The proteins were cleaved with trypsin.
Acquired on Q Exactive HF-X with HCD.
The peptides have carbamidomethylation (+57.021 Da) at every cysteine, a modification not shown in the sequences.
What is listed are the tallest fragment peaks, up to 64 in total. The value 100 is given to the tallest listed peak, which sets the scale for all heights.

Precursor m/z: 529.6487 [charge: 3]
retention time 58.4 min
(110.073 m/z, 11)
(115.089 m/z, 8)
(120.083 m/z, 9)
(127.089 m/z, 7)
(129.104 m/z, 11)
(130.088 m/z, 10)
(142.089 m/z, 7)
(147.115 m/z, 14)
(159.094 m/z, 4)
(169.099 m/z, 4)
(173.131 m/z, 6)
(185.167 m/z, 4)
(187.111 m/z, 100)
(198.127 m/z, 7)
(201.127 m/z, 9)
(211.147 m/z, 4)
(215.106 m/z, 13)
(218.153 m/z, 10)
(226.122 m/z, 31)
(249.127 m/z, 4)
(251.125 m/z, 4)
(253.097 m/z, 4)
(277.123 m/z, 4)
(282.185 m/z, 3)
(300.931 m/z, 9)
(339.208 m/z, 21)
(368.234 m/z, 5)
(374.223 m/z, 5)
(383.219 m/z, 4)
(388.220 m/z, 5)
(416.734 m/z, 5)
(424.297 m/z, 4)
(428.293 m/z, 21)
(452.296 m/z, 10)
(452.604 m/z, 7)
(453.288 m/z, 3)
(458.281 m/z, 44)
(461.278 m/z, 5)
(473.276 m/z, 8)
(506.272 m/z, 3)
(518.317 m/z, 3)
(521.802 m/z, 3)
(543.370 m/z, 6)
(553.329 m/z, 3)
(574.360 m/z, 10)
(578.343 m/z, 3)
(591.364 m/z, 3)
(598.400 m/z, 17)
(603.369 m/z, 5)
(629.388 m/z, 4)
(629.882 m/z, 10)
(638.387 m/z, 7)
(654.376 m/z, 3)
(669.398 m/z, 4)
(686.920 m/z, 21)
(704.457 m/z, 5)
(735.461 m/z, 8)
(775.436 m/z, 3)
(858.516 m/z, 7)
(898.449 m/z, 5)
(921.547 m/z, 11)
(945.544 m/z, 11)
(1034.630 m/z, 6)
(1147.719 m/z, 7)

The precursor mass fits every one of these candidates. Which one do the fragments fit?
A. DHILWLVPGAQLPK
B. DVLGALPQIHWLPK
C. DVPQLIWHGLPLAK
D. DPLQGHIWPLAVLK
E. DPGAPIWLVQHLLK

Answer C: DVPQLIWHGLPLAK. Looking at matched b and y ions, we get 2 for A, 4 for B, 13 for C, 1 for D and 2 for E.

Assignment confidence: very strong, 99%
Annotation: imm(H) (110.073) | y1-H2O (129.104) | y1-NH3 (130.088) | y1 (147.115) | imm(W) (159.094) | a2 (187.111) | internal-PQ-CO (198.127) | y2-NH3 (201.127) | internal-LP (211.147) | b2 (215.106) | y2 (218.153) | internal-PQ (226.122) | internal-PLA (282.185) | internal-PQL (339.208) | y7++ (368.234) | y4 (428.293) | internal-PQLI (452.296) | y12+++ (458.281) | y8++ (461.278) | y10++ (574.360) | y6 (598.400) | y11-NH3++ (629.882) | y11++ (638.387) | y12++ (686.920) | y7 (735.461) | internal-PQLIWH (775.436) | y8 (921.547) | y9 (1034.630) | y10 (1147.719)